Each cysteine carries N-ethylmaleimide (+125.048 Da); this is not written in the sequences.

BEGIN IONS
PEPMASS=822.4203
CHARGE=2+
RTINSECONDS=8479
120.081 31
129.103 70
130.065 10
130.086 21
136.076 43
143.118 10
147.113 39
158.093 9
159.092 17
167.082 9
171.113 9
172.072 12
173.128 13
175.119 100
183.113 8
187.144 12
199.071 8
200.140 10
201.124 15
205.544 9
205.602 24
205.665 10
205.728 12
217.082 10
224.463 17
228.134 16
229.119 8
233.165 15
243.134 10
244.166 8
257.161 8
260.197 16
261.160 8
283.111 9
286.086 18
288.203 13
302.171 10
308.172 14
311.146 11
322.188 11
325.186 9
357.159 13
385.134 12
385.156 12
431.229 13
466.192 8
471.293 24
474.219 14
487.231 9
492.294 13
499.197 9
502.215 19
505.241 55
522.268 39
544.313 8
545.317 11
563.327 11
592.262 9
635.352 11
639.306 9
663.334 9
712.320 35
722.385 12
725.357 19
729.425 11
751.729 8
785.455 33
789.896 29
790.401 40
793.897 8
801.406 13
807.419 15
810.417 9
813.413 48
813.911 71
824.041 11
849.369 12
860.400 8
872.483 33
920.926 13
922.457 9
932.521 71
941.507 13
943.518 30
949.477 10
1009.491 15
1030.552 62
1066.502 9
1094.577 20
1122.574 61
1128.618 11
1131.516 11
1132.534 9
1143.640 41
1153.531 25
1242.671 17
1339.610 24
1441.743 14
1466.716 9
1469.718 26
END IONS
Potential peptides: {"CGVNGRPISIPSYR": "99%"}
Mods: only the fixed ones
Molecular formula: C71H114N22O21S
Theoretical neutral mass: 1642.8250 Da
Precursor mass error: +0.7 ppm
Backbone bonds with an ion: 8 of 13
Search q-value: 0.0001
Residues the ladder does not order: C1-G2, G5-R6, P7-I8, P11-Y13
Fragment assignments:
mz,ion
136.076,Imm-Y
158.093,y1-NH3
175.119,y1
286.086,b2
357.159,a3
385.156,b3
499.197,b4
522.268,y4
635.352,y5
712.320,b6
722.385,y6
813.413,precursor-H2O 2+
813.911,precursor-NH3 2+
922.457,b8
932.521,y8
1009.491,b9
1094.577,a10
1122.574,b10
1128.618,y10-NH3
1242.671,y11-NH3
1469.718,b13

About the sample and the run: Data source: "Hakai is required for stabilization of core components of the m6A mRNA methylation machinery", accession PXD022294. The biological source of the sample is Drosophila melanogaster. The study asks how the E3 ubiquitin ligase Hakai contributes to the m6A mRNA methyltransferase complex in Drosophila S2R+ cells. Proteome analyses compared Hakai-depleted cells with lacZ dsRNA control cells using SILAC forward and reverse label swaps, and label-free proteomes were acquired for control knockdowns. The sample: strain: S2R+; material: cells; genotype: control knockdown (lacZ dsRNA). Digested with trypsin. These are HCD spectra acquired on Q Exactive Plus.